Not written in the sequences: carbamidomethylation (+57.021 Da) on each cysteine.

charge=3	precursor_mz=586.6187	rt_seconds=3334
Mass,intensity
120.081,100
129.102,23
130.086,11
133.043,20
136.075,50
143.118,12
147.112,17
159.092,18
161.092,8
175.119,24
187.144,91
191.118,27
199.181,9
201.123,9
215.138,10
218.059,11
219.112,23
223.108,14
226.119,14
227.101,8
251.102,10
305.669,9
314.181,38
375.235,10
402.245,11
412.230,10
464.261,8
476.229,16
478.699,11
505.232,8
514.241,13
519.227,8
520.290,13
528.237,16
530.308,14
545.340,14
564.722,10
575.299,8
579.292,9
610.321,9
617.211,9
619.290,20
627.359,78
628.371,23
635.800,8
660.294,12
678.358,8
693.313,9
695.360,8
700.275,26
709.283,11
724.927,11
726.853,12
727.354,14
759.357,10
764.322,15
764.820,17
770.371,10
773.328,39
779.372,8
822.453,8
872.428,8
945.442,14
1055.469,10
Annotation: y1 (175.119), y4 (476.229), y5 (575.299), y12²⁺ (726.853), y13²⁺ (770.371), b2 (219.112), y4-CH4SO (412.230), y8-NH3²⁺ (505.232), a2 (191.118), imm F (120.081), imm W (159.092), y12²⁺ iso1 (727.354)
Top hit: FASPELSHWQVPM(ox)GR
Probability: 90%
Competing matches: none in contention
Elemental formula: C79H116N22O22S
Precursor error: -0.7 ppm
Intensity explained: 24%
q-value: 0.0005
Measured neutral mass: 1756.834 Da
Residues whose order the peaks leave open: F1-A2, P4-Q10, P12-G14

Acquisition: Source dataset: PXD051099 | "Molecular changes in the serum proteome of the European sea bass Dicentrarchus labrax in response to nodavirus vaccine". Sample organism: Dicentrarchus labrax. Experimental condition: material: blood serum. The enzyme used for digestion was trypsin. MS instrument: Orbitrap Exploris 480.